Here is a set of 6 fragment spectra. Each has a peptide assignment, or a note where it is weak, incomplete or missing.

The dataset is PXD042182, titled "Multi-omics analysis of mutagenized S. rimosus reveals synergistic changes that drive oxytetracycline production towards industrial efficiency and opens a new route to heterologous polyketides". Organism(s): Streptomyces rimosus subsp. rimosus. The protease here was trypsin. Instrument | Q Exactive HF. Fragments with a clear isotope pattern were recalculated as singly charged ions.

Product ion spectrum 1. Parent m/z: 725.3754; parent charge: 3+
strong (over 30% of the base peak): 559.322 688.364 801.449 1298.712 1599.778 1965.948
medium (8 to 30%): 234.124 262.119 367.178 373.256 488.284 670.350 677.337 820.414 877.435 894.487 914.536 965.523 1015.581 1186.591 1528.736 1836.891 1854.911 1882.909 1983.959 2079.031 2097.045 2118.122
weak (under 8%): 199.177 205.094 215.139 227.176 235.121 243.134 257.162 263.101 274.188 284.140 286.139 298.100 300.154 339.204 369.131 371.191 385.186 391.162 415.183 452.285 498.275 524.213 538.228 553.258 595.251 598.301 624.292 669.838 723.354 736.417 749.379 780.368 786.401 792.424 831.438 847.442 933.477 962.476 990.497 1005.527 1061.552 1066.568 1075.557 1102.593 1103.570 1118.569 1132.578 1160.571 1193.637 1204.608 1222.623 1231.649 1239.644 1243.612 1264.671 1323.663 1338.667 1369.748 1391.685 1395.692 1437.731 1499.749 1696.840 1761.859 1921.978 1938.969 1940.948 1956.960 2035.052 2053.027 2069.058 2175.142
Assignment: none found

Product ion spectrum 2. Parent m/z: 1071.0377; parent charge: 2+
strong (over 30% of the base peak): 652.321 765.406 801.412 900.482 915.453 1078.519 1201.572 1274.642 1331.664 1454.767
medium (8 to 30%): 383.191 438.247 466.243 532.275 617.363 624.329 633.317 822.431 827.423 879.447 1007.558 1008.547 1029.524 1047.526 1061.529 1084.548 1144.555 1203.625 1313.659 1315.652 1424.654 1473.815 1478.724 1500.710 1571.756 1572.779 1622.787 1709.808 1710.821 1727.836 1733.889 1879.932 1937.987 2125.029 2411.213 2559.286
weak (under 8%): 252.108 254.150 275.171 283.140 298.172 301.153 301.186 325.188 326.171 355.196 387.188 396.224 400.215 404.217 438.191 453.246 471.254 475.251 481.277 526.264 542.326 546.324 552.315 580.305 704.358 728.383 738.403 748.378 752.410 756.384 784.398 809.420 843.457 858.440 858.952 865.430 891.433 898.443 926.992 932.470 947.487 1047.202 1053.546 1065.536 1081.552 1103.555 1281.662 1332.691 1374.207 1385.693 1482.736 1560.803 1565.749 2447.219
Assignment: unidentified

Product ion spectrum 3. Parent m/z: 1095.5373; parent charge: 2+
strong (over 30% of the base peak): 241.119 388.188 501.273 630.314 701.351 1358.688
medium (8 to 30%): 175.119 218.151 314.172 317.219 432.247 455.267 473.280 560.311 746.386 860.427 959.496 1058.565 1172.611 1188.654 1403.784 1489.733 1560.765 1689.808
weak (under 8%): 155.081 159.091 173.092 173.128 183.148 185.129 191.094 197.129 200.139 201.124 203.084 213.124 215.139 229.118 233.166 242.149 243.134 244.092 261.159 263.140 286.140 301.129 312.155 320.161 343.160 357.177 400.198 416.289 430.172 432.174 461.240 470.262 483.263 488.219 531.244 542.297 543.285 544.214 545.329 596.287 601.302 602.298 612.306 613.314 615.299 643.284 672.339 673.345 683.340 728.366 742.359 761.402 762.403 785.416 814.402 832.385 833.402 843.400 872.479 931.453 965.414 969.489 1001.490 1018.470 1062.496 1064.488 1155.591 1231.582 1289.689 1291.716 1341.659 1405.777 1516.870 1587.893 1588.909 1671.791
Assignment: [+26.0157]-VDFIEAMWNVVNWQDVAK (good)
Explained intensity: 77% | Cleavages seen: 15 of 17
Labelled peaks:
y2	218.151
y3	317.219
y4	432.247
y5	560.311
y6	746.386
y7	860.427
y8	959.496
y9	1058.565
y10	1172.611
y11	1358.688
y12	1489.733
y13	1560.765
y14	1689.808
b2	241.119
b3	388.188
b4	501.273
b5	630.314
b6	701.351
b7	832.385
b8	1018.470
b10	1231.582
y2-H2O	200.139
y2-NH3	201.124
y5-H2O	542.297
y7-NH3	843.400
y10-NH3	1155.591
y11-NH3	1341.659
y14-H2O	1671.791
b4-H2O	483.263
b5-H2O	612.306
b6-H2O	683.340
a2	213.124
a4	473.280
internal AM	203.084
internal IE-CO	215.139
internal FI-CO	233.166
internal IE	243.134
internal QD	244.092
internal FI	261.159
internal DVA	286.140
internal WN	301.129
internal IEA	314.172
internal QDV	343.160
internal WNV	400.198
internal WQD	430.172
internal MWN	432.174
internal FIEA	461.240
internal MWNV	531.244
internal NWQD	544.214
immonium W	159.091

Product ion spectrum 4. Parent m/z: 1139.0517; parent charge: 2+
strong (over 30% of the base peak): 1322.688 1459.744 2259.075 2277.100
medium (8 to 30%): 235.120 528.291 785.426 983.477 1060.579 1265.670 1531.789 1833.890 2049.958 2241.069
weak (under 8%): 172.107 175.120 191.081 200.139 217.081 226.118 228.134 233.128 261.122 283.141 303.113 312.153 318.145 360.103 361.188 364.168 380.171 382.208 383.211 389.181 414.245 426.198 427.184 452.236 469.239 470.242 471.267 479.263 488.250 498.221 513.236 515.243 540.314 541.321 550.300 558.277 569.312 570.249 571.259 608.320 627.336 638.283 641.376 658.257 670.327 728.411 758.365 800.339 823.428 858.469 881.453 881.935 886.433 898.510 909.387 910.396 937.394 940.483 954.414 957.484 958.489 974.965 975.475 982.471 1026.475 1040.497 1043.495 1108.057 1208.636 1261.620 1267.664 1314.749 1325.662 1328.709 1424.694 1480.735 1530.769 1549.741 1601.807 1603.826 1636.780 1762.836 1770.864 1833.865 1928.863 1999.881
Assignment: QVTDAC[+57.0215]AAHGGFYLGSIGGPAAR selected as M+1 (firm)
Explained intensity: 30% | Cleavages seen: 16 of 22
Labelled peaks:
y1	175.120
y4	414.245
y5	471.267
y6	528.291
y7	641.376
y8	728.411
y9	785.426
y10	898.510
y12	1208.636
y13	1265.670
y14	1322.688
y15	1459.744
y16	1530.769
y17	1601.807
b2	228.134
b5	515.243
b9	954.414
b3-NH3	312.153
b4-H2O	426.198
b4-NH3	427.184
b5-NH3	498.221
b6-NH3	658.257
b8-NH3	800.339
b9-NH3	937.394
a2	200.139
internal GPA	226.118
internal GGPA	283.141
internal AC[+57.0215]A	303.113

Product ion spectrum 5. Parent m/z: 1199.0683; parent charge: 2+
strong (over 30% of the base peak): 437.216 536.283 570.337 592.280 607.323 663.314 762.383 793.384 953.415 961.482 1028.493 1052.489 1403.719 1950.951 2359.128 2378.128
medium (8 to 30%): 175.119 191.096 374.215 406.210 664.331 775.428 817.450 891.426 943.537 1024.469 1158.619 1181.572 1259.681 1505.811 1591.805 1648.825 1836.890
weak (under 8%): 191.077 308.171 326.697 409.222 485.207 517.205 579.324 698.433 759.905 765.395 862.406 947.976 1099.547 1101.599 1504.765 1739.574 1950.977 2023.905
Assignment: AGTTDGGSTGSTGSTGGTGSTKPVAQR selected as M+1 (firm)
Explained intensity: 34% | Cleavages seen: 14 of 26
Labelled peaks:
y1	175.119
y3	374.215
y5	570.337
y6	698.433
y9	943.537
y11	1101.599
y12	1158.619
y13	1259.681
y15	1403.719
y16	1504.765
y17	1591.805
y18	1648.825
y20	1836.890
y22	1950.951
y23-H2O^2+	1024.469
b6-H2O	485.207
b23-H2O^2+	953.415

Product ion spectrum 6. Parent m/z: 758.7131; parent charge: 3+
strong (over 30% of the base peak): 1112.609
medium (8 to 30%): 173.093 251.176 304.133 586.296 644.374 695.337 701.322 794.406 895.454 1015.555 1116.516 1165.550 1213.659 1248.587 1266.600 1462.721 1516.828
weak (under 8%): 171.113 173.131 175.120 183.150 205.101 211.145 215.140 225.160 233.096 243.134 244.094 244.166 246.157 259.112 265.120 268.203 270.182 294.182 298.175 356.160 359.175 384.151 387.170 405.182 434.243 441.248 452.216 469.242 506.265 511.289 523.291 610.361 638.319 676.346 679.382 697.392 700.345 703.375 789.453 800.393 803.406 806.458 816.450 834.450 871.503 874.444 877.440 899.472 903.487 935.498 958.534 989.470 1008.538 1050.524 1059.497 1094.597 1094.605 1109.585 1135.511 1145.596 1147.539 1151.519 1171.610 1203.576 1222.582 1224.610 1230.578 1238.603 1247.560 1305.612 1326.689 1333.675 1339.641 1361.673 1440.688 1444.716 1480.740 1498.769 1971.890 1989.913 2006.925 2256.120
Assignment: [+26.0157]-LKQDVSHTDDTITVGDQTFK (fair)
Labelled peaks:
y2	294.182
y4	523.291
y5	638.319
y6	695.337
y7	794.406
y8	895.454
y9	1008.538
y10	1109.585
y11	1224.610
y12	1339.641
y13	1440.688
y18	2006.925
b2	268.203
b4	511.289
b5	610.361
b6	697.392
b7	834.450
b8	935.498
b9	1050.524
b10	1165.550
b11	1266.600
b13	1480.740
y4-NH3	506.265
y8-H2O	877.440
y18-NH3	1989.913
y19-NH3^2+	1059.497
b2-NH3	251.176
b6-H2O	679.382
b10-H2O	1147.539
b11-H2O	1248.587
b12-H2O	1361.673
b13-H2O	1462.721
a7	806.458
a11	1238.603